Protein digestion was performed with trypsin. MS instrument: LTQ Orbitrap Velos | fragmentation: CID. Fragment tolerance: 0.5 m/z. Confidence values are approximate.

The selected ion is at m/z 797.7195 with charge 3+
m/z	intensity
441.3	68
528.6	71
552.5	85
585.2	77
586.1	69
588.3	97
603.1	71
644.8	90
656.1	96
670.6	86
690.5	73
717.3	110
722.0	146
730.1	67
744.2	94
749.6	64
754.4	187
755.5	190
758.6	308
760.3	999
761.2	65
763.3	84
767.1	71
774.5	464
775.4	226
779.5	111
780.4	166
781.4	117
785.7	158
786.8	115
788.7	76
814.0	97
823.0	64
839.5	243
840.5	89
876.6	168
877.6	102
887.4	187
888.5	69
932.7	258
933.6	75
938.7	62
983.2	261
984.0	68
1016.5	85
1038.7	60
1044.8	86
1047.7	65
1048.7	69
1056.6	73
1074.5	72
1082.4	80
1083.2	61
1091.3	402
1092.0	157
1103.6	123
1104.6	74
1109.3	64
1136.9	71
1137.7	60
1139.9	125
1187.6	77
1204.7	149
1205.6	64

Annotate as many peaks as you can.
441.3: y3
552.5: y9^2+
588.3: y4
644.8: b12^2+
656.1: y17^3+
717.3: y5
744.2: b14-18^2+
758.6: y13^2+
760.3: y20^3+
774.5: y6
775.4: y6 M+1
876.6: b8
877.6: b8 M+1
887.4: y7
888.5: y7 M+1
932.7: y16^2+
983.2: y17^2+
1016.5: y8
1044.8: b19^2+
1047.7: y18^2+
1056.6: b10-18
1074.5: b10
1091.3: y19^2+
1103.6: y9
1104.6: y9 M+1
1109.3: b20^2+
1139.9: y20^2+
1204.7: y10
1205.6: y10 M+1

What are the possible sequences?
IPSETGYQPTLTSEIGEFHER (confidence 99%)